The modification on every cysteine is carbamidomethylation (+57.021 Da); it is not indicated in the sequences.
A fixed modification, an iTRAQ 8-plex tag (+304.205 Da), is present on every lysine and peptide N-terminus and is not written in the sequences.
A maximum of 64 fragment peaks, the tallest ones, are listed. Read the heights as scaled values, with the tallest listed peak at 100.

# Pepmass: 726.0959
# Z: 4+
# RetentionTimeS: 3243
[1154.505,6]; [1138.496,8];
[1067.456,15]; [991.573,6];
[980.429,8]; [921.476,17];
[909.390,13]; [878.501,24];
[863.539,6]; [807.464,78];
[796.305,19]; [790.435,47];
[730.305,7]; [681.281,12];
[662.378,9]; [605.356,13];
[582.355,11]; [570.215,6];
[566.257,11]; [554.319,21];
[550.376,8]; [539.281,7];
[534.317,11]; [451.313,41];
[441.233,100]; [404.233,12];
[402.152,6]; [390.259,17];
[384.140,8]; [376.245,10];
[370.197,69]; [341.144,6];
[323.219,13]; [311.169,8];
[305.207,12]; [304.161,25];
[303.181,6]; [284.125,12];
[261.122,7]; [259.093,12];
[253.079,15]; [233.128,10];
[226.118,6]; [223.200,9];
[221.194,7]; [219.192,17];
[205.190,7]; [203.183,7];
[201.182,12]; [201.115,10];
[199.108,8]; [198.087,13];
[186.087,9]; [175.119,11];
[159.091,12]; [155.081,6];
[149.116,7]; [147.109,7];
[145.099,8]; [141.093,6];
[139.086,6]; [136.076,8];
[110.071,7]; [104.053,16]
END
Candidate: ATGAGQMPYEGPGELASALDDFDER
P(correct): 0.99
Other possibilities: none found
Molecular formula: C117[13C]7H189N32[15N]O45S
Precursor error: +3.6 ppm
Explained intensity: 29%
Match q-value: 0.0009
Observed mass: 2900.354 Da
Peak assignments:
m/z 104.053: immonium M
m/z 136.076: immonium Y
m/z 175.119: y1
m/z 186.087: int. GAG
m/z 284.125: int. EGP
m/z 304.161: y2
m/z 341.144: y5 2+
m/z 376.245: b1
m/z 534.317: b3
m/z 566.257: y4
m/z 605.356: b4
m/z 662.378: b5
m/z 681.281: y5
m/z 790.435: b6
m/z 796.305: y6
m/z 909.390: y7
m/z 921.476: b7
m/z 980.429: y8
m/z 1067.456: y9
m/z 1138.496: y10

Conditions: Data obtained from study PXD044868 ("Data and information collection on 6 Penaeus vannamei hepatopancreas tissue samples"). The material is from Penaeus vannamei. Shrimp (Penaeus vannamei) were injected with dsRNA against interferon regulatory factor (PvIRF) or control EGFP dsRNA, then infected with white spot syndrome virus 12 h later. Hepatopancreas was collected 12 h after infection, pooled into three subgroups per group, and profiled by iTRAQ quantitative proteomics. Protease used: trypsin. Measured on Q Exactive HF.